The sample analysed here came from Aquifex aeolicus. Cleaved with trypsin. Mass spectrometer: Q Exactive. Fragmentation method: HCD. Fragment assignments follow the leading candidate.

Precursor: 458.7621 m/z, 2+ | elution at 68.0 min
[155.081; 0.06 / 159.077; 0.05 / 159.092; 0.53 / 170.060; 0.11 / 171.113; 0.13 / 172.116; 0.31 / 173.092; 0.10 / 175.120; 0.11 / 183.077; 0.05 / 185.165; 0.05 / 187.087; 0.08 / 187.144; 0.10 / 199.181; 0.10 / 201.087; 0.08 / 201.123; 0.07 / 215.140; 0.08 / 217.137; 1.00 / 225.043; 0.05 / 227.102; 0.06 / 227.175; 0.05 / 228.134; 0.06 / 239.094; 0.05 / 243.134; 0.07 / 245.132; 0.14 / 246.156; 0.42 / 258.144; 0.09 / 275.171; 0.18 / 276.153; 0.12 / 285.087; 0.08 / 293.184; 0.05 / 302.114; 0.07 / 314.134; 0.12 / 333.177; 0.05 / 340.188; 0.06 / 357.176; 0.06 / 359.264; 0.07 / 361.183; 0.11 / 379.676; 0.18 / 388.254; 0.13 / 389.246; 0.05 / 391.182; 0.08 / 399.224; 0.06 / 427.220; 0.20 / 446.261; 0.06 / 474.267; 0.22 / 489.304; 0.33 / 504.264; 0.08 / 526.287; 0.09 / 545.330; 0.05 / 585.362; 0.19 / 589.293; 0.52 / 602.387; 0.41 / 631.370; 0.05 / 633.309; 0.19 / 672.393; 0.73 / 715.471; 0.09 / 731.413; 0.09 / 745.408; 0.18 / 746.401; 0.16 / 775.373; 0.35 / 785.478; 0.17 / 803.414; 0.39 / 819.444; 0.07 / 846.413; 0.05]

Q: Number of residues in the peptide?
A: 8 residues long.

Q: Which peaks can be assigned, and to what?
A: 217.137: a2, 672.393: y6, 427.220: internal ISPE, 585.362: y5, 785.478: y7, 245.132: b2, 314.134: internal SPE, 359.264: y3, 340.188: internal PEL, 293.184: y5^2

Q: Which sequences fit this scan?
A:
  MISPELVK (99%)
Probable co-eluting peptide: EAILTIGAK/2 at m/z 458.28, with 201.087: b2, 275.171: y3, 388.254: y4, 489.304: y5, 602.387: y6, 715.471: y7